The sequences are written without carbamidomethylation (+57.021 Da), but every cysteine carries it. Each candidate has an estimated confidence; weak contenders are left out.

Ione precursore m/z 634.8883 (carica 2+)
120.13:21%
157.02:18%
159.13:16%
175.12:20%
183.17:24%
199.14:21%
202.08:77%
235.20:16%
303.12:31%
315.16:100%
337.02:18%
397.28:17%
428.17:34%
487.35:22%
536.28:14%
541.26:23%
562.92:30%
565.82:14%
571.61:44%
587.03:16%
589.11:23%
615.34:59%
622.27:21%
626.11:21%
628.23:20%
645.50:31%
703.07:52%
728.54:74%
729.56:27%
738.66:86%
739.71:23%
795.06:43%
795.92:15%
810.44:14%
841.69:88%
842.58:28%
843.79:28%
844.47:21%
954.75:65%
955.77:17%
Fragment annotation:
m/z 175.12: y1 +R
m/z 303.12: y3 +GA
m/z 487.35: y5 +AL
m/z 615.34: y6 +Q
m/z 728.54: y7 +L
m/z 841.69: y8 +L
m/z 954.75: y9 +I
m/z 202.08: b2 +SN
m/z 315.16: b3 +I
m/z 428.17: b4 +I
m/z 541.26: b5 +L
m/z 157.02: y1-H2O
m/z 626.11: prec-H2O^2
m/z 729.56: y7+i
m/z 842.58: y8+i
m/z 955.77: y9+i
Peptide: SNIILLQALGAR
Est. probability: 0.99
Mods: none
Formula: C56H101N17O16
Calculated mass: 1267.7612 Da
Matched intensity: 53%
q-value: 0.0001
From protein: Aspartate carbamoyltransferase catalytic subunit (pyrB, A9W737)
Species: Methylorubrum extorquens

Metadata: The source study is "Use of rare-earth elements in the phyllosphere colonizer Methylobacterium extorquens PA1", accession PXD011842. The biological source of the sample is Methylorubrum extorquens PA1. Experimental condition: strain: PA1; material: bacterial cells; setting: in planta (Arabidopsis thaliana phyllosphere). The proteins underwent trypsin digestion. Fragmentation was carried out by HCD, with Orbitrap Fusion as the instrument. Fragments were measured at unit resolution, so match them within 0.5 m/z.